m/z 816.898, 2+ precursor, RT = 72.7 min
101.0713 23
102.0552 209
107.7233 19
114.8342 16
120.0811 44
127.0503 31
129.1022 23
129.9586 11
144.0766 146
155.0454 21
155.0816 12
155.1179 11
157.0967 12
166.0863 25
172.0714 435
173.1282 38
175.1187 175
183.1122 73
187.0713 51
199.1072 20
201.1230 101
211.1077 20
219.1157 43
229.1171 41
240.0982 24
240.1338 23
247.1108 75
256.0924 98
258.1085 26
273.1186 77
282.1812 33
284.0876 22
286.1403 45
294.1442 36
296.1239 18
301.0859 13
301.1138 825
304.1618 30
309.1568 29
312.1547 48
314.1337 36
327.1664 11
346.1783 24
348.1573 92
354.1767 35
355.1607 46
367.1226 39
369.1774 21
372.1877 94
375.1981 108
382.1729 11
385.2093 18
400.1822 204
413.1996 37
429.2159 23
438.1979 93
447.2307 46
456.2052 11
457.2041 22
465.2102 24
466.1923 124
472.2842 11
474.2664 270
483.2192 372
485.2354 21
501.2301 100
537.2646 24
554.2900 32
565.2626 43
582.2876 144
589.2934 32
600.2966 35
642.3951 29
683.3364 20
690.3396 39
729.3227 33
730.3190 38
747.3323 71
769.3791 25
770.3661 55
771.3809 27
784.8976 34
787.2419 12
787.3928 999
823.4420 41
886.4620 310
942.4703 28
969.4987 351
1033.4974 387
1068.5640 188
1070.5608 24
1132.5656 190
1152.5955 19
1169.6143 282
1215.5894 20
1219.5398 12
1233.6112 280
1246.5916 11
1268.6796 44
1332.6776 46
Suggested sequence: [Carbamidomethyl]-GGEVTVM[Oxidation]VPTDVAER
Assignment confidence: 70%
Observed mass: 1631.781 Da
Interpreted peaks: 102.0552 = Imm-E, 144.0766 = a2, 172.0714 = b2, 173.1282 = int(VT-CO), 175.1187 = y1, 183.1122 = int(VT-H2O), 187.0713 = int(GE), 199.1072 = int(PT), 201.1230 = int(VT), 211.1077 = int(EV-H2O), 219.1157 = int(VM[Oxidation]-CO), 229.1171 = int(EV), 247.1108 = int(VM[Oxidation]), 273.1186 = a3, 286.1403 = int(GEV), 296.1239 = int(PTD-H2O), 301.1138 = b3, 304.1618 = y2, 314.1337 = int(PTD), 346.1783 = int(VM[Oxidation]V), 348.1573 = int(TVM[Oxidation]), 372.1877 = a4, 375.1981 = y3, 382.1729 = b4-H2O, 400.1822 = b4, 413.1996 = int(VPTD), 474.2664 = y4, 483.2192 = b5-H2O, 501.2301 = b5, 582.2876 = b6-H2O, 589.2934 = y5, 600.2966 = b6, 683.3364 = b7-CH4SO, 690.3396 = y6, 729.3227 = b7-H2O, 747.3323 = b7, 769.3791 = y7-H2O, 770.3661 = y7-NH3, 784.8976 = precursor-CH4SO++, 787.3928 = y7, 886.4620 = y8, 969.4987 = y9-CH4SO, 1033.4974 = y9, 1068.5640 = y10-CH4SO, 1132.5656 = y10, 1169.6143 = y11-CH4SO, 1233.6112 = y11, 1268.6796 = y12-CH4SO, 1332.6776 = y12

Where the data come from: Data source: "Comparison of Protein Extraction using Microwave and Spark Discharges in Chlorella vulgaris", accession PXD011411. Source organism: Chlorella vulgaris. Sample details: material: whole cells; treatment: spark discharge; extract: pellet; time: directly processed. Proteins were cut into peptides with trypsin. Fragmentation was carried out by HCD, with Q Exactive as the instrument.